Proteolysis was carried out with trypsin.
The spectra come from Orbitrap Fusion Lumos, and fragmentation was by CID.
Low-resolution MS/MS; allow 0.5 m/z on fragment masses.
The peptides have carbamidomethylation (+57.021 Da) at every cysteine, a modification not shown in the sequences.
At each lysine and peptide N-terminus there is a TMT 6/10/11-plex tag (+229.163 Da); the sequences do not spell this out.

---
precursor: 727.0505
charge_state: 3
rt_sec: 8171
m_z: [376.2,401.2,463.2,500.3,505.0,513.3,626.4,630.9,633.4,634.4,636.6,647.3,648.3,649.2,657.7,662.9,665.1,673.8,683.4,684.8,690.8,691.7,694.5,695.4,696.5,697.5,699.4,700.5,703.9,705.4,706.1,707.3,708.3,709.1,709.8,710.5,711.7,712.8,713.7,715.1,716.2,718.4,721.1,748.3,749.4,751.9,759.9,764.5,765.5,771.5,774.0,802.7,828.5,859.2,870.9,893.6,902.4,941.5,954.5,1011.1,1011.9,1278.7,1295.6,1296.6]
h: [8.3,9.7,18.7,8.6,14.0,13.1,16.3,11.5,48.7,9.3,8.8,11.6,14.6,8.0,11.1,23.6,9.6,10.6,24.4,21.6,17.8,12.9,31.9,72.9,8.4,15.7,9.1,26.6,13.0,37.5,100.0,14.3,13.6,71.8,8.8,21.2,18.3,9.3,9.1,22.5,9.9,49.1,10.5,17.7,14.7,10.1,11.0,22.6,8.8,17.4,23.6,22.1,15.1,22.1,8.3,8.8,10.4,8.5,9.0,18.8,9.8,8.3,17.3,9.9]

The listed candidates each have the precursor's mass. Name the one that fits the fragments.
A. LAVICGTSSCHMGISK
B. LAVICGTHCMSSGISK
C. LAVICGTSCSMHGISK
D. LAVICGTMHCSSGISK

LAVICGTSSCHMGISK, listed as A. The b and y ions that match come to 13 for A, 10 for B, 11 for C and 10 for D.

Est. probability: 0.99
Peak identities:
m/z 376.2: y1
m/z 463.2: y2
m/z 513.3: b3
m/z 626.4: b4
m/z 633.4: y4
m/z 634.4: y4 isotope
m/z 697.5: y11²⁺
m/z 764.5: y5
m/z 765.5: y5 isotope
m/z 774.0: b12²⁺
m/z 802.7: b13²⁺
m/z 859.2: b14²⁺
m/z 893.6: b15-H2O²⁺
m/z 902.4: b15²⁺
m/z 1278.7: b10